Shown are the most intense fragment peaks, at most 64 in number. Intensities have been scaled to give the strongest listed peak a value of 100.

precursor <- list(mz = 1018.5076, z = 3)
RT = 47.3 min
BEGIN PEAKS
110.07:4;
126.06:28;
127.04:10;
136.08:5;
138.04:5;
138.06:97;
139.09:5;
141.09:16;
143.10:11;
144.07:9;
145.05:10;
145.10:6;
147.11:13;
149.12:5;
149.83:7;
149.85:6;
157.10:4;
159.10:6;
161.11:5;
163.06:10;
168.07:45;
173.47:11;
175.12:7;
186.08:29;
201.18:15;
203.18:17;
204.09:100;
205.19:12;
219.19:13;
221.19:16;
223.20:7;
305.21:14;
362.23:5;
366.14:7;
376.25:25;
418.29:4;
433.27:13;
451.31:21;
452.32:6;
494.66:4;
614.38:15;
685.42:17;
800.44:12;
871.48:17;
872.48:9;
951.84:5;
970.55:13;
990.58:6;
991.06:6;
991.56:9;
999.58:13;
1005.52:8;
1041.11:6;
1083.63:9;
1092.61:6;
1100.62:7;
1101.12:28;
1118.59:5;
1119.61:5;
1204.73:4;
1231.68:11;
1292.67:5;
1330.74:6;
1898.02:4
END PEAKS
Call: [+304.2054]-AGPN[+1054.3700]GTLLVADAYK[+304.2054] at M+1
Certainty: high
Also possible: none in contention
Matched intensity: 55%
Backbone bonds with an ion: 9 of 13
Measured neutral mass: 3052.501 Da (M+1 peak)
Fragment annotation: HexNAc (204.09), HexNAc fragment (138.06), HexNAc-2H2O (168.07), HexNAc-H2O (186.08), Y1 2+ (1101.12), b1 (376.25), y1 (451.31), y5 (871.48), y3 (685.42), y2 (614.38), y6 (970.55), b2 (433.27), Y0 2+ (999.58), y4 (800.44), HexNAc fragment (144.07), y7 (1083.63), HexHexNAc (366.14), immonium Y (136.08)

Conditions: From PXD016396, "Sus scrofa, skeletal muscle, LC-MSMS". Sampled organism(s): Sus scrofa domesticus. Experimental condition: run type: fraction series; strain: Duroc x Landrace x Large White crossbred; material: longissimus dorsi skeletal muscle; multiplexed diets: control (1.31% lysine), lysine deficiency (0.83% lysine), lysine rescue, pooled reference; fraction: 14. Cleaved with trypsin. The peptide ions were fragmented by HCD; the mass spectrometer was Orbitrap Fusion.